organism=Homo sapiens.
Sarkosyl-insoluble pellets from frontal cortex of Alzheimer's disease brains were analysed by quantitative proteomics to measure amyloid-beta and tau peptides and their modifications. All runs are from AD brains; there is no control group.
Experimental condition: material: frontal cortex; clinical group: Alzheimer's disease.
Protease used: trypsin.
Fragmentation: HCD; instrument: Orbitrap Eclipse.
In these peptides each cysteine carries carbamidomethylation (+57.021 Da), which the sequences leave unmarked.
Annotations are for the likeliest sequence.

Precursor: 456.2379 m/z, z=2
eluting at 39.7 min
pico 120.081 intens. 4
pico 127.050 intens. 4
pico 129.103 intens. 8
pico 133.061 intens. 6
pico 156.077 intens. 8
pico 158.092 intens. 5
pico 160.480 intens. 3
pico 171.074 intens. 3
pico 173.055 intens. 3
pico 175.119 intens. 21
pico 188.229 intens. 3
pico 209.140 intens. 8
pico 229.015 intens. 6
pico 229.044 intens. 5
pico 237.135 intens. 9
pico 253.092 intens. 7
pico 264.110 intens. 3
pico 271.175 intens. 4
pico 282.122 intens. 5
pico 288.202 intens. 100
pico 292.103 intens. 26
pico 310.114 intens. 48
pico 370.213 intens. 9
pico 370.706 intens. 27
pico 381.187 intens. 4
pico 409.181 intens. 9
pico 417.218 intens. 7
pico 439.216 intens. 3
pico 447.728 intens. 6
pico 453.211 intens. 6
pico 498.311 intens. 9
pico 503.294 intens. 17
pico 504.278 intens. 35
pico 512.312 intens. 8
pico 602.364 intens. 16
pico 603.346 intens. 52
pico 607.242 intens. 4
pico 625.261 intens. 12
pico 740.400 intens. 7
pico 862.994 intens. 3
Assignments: 158.092 is y1-NH3; 173.055 is b2; 175.119 is y1; 209.140 is int. HV-CO; 237.135 is int. HV; 253.092 is int. DH; 271.175 is y2-NH3; 282.122 is a3; 288.202 is y2; 292.103 is b3-H2O; 310.114 is b3; 370.213 is y6(2+); 381.187 is a4; 409.181 is b4; 447.728 is prec-NH3(2+); 453.211 is int. DHVT; 503.294 is y4; 602.364 is y5; 607.242 is b6-NH3
Sequences that fit:
1) GDHVTNLR (0.98)
Modified residues: none
Source protein: Ferritin heavy chain (FTH1, P02794)
Residues whose order the peaks leave open: G1-D2, T5-N6